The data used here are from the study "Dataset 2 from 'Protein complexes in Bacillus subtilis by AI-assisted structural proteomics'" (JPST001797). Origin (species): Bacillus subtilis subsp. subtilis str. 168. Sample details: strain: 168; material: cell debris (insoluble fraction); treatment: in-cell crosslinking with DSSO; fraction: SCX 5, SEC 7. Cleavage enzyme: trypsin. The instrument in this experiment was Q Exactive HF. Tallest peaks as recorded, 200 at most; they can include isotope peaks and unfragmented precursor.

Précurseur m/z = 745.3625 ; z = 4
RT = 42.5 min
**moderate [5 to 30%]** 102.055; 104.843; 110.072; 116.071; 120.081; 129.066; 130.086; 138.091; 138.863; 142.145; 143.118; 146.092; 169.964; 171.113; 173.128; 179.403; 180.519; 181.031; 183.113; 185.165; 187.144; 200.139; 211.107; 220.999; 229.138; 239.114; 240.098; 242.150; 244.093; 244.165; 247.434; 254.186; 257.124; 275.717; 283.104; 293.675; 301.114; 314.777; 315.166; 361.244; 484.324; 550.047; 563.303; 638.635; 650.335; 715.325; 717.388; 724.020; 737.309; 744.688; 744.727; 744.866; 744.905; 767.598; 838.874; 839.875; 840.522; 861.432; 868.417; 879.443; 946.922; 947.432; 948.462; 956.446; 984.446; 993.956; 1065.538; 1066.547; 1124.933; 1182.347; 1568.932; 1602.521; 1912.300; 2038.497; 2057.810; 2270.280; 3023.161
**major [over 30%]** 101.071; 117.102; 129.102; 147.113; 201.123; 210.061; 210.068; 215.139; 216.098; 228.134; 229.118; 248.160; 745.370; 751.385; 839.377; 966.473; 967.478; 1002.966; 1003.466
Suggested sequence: VESSSHQLNLM[Oxidation]NEGLQQVSQTSSDITK picked at isotope +2, probability 90%
Modifications: oxidation on M11
Formula: C121H202N36O49S
Calculated monoisotopic mass: 2975.4142 Da
Matched intensity: 38%
Backbone bonds with an ion: 11 of 26
Protein: Methyl-accepting chemotaxis protein McpB (mcpB, P39215)
Position in protein: 404-430
Assignments: 101.071 -> Q immonium; 102.055 -> E immonium; 110.072 -> H immonium; 116.071 -> y2-NH3^2+; 129.102 -> y1-H2O; 130.086 -> y1-NH3; 147.113 -> y1; 201.123 -> a2; 211.107 -> b2-H2O; 229.118 -> b2; 248.160 -> y2; 283.104 -> internal NEG-H2O; 301.114 -> internal NEG; 315.166 -> internal QVS; 361.244 -> y3; 563.303 -> y5; 650.335 -> y6; 751.385 -> y7; 861.432 -> y8-H2O; 868.417 -> b8; 879.443 -> y8; 948.462 -> y9-H2O; 956.446 -> b17^2+; 966.473 -> y9; 967.478 -> y9 M+1; 1065.538 -> y10; 1066.547 -> y10 M+1